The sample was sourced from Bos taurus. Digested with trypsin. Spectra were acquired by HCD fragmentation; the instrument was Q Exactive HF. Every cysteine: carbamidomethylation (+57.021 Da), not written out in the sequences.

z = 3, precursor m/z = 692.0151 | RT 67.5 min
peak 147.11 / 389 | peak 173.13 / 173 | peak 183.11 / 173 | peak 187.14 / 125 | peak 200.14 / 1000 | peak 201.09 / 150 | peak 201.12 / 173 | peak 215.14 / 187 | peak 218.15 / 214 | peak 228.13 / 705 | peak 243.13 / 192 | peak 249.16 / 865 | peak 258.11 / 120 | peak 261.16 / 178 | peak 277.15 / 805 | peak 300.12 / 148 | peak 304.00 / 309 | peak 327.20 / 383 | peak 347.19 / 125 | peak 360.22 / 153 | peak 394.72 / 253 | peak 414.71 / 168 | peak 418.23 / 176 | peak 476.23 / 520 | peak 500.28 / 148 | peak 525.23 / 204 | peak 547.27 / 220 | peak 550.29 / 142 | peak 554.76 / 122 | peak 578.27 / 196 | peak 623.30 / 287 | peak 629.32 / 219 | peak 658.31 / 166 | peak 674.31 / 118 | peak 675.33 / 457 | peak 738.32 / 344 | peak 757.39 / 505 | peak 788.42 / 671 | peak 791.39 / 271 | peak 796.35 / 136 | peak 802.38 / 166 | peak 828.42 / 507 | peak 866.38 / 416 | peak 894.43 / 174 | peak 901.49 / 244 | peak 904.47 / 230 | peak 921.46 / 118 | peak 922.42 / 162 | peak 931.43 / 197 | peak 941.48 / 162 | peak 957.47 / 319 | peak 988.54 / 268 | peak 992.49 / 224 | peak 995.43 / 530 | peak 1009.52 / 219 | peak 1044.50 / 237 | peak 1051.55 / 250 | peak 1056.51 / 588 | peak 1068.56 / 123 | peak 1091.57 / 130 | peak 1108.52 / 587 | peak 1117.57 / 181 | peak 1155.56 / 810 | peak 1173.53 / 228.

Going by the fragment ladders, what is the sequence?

Precursor m/z = 692.0151, charge = 3+, neutral mass = 2073.023 Da.

y ions read from the C-terminal end; the starting point is water plus a proton (19.018):
y1 147.11: +128.09 = K
y2 218.15: +71.04 = A
y3 347.19: +129.04 = E
y4 418.23: +71.04 = A
y5 547.27: +129.04 = E
y6 675.33: +128.06 = Q
y7 788.42: +113.09 = L/I
y8 901.49: +113.07 = L/I
y9 988.54: +87.05 = S
y10 1117.57: +129.03 = E
Last y ion to MH+: 956.46 = a stretch of undetermined residues

Take a proton (1.007) as the start and read the b series from the N-terminus:
b 500.28: +499.27 = a stretch of undetermined residues
b 629.32: +129.04 = E
b 757.39: +128.07 = Q
b 828.42: +71.03 = A
b 957.47: +129.05 = E
b 1173.53: +216.06 = a gap that may be D + T, or E + S (this step gives no order)

Putting the steps together: <gap 499.27>EQAEESLLQEAEAK. This is not a full sequence. L = Leu or Ile.

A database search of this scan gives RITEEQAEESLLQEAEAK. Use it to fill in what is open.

The gap of 499.27 is RITE, calculated 499.275.
The whole peptide comes to 2073.023 Da, against 2073.023 measured.

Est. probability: 99%
Interpreted peaks:
m/z 147.11: y_1+
m/z 200.14: y_2-H2O+
m/z 201.12: y_2-NH3+
m/z 218.15: y_2+
m/z 347.19: y_3+
m/z 394.72: y_7++
m/z 414.71: b_7++
m/z 418.23: y_4+
m/z 500.28: b_4+
m/z 547.27: y_5+
m/z 550.29: y_10-H2O++
m/z 578.27: b_10-H2O++
m/z 629.32: b_5+
m/z 658.31: y_6-NH3+
m/z 675.33: y_6+
m/z 757.39: b_6+
m/z 788.42: y_7+
m/z 828.42: b_7+
m/z 901.49: y_8+
m/z 957.47: b_8+
m/z 988.54: y_9+
m/z 1117.57: y_10+
m/z 1173.53: b_10+
Likely interfering peptide: YLLEQDFPGM[+15.9949]R (2+), giving b_2+ 277.15, y_4+ 476.23, y_5+ 623.30, y_6+ 738.32, y_7+ 866.38, y_8+ 995.43, y_9+ 1108.52